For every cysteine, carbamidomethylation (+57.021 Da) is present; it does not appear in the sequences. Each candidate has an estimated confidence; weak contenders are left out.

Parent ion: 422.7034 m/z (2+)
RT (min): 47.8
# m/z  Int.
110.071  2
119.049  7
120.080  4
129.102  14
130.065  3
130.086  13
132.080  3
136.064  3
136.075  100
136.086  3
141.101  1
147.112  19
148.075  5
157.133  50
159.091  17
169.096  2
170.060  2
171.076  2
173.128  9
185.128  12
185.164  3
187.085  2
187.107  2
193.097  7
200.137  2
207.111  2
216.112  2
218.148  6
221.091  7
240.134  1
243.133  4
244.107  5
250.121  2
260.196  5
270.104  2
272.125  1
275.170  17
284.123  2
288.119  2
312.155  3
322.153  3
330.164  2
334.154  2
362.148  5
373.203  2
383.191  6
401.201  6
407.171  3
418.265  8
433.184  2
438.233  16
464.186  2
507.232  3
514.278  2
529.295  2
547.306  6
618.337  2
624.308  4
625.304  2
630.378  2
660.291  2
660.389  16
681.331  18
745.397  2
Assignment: YGWYGAK (99%)
Formula: C42H53N9O10
Calculated monoisotopic mass: 843.3915 Da
Mass error: +0.8 ppm
Intensity explained: 54%
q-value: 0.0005
Measured neutral mass: 843.392 Da
Order taken from the database: none
Identified fragments: 129.10 y1-H2O | 130.09 y1-NH3 | 136.08 imm(Y) | 147.11 y1 | 159.09 imm(W) | 193.10 a2 | 200.14 y2-H2O | 216.11 internal GW-CO | 218.15 y2 | 221.09 b2 | 244.11 internal GW | 275.17 y3 | 407.17 b3 | 438.23 y4 | 624.31 y5 | 681.33 y6

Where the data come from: Digestion was done with trypsin. Mass spectrometer: Q Exactive. Fragmentation method: HCD.